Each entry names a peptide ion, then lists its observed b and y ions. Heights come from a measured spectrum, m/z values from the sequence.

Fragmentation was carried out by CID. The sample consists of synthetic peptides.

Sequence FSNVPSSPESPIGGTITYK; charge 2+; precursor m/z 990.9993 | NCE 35
310.176:6[y2] 349.151:54[b3] 411.224:27[y3] 448.219:148[b4]
475.271:1[y9 2+] 524.308:22[y4] 545.272:9[b5] 583.309:1[y11 2+]
625.356:10[y5] 632.304:23[b6] 675.351:17[y13 2+] 682.377:22[y6]
719.336:102[b7] 739.398:88[y7] 767.393:466[y15 2+] 816.389:3[b8]
816.928:64[y16 2+] 852.483:10[y8] 873.949:12[y17 2+] 917.465:12[y18 2+]
945.431:36[b9] 949.535:138[y9] 1032.463:35[b10] 1036.567:91[y10]
1129.516:3[b11] 1165.610:12[y11] 1242.600:37[b12] 1262.663:439[y12]
1299.622:13[b13] 1349.695:80[y13] 1356.643:7[b14] 1436.727:44[y14]
1457.691:10[b15] 1533.780:1000[y15] 1570.775:22[b16] 1632.848:9[y16]
1671.822:17[b17] 1746.891:1[y17] 1833.923:1[y18] 1834.886:10[b18]

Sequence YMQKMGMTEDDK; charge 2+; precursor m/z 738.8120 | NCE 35
262.140:240[y2] 295.111:67[b2] 370.167:7[b6 2+] 377.167:94[y3]
398.163:6[y7 2+] 423.170:138[b3] 463.683:7[y8 2+] 486.211:3[b8 2+]
506.209:62[y4] 527.731:26[y9 2+] 551.265:90[b4] 591.760:140[y10 2+]
607.257:210[y5] 608.246:51[b10 2+] 657.280:138[y11 2+] 682.305:257[b5]
739.327:1[b6] 795.319:808[y7] 870.367:111[b7] 926.359:1000[y8]
971.415:46[b8] 1054.454:530[y9] 1100.457:85[b9] 1182.513:158[y10]
1215.484:439[b10] 1313.553:17[y11] 1330.511:169[b11]

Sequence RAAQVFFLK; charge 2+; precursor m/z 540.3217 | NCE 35
228.146:6[b2] 260.197:207[y2] 263.658:16[b5 2+] 299.183:13[b3]
327.205:1[y5 2+] 337.193:80[b6 2+] 407.265:204[y3] 410.727:100[b7 2+]
427.241:71[b4] 462.271:7[y8 2+] 467.269:22[b8 2+] 526.310:304[b5]
554.334:109[y4] 653.402:29[y5] 673.378:659[b6] 781.461:5[y6]
820.446:1000[b7] 852.498:16[y7] 923.535:54[y8] 933.531:777[b8]

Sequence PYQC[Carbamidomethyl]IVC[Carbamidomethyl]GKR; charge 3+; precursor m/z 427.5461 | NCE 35
152.111:1[y2 2+] 175.119:68[y1] 180.621:9[y3 2+] 261.123:291[b2]
303.214:17[y2] 310.171:112[y5 2+] 360.235:227[y3] 389.182:109[b3]
446.728:156[y7 2+] 510.758:644[y8 2+] 520.266:834[y4] 549.213:270[b4]
592.289:1000[y9 2+] 619.334:306[y5] 662.297:254[b5] 732.419:42[y6]
761.365:59[b6] 892.449:40[y7] 921.396:3[b7] 978.417:2[b8]